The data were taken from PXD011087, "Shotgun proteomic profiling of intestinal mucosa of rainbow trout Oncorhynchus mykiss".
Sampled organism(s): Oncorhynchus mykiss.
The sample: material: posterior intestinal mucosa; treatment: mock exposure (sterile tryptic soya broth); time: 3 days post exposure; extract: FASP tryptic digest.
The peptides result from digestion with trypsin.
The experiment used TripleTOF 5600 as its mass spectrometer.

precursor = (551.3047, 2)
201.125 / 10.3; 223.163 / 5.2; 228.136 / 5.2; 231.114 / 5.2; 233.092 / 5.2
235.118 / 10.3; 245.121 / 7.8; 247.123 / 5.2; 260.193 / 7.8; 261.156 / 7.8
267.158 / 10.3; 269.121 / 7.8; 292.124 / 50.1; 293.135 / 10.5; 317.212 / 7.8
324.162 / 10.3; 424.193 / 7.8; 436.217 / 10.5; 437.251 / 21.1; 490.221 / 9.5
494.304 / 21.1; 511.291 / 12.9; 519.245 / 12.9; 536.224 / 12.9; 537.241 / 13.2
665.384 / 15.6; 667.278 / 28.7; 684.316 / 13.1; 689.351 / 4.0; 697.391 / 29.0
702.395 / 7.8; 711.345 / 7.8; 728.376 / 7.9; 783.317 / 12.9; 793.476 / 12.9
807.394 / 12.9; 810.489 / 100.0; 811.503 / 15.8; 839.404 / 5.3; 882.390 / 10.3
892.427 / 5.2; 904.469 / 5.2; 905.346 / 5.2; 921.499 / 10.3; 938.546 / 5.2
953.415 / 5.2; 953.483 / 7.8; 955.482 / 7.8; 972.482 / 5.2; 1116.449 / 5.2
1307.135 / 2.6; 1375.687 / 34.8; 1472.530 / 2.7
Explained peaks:
261.156 y2
292.124 b2
437.251 internal LSVH
511.291 y4
697.391 y6
711.345 b6-NH3
728.376 b6
810.489 y7
921.499 y8-NH3
938.546 y8
955.482 b8
Assignment: YQLSVHLNK
Probability: 99%
Other possibilities: none
Modified residues: none | Formula: C50H80N14O14 | Calculated monoisotopic mass: 1100.5978 Da | Matched intensity: 39% | Bond coverage: 7 of 8 | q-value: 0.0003 | Precursor neutral mass: 1100.595 Da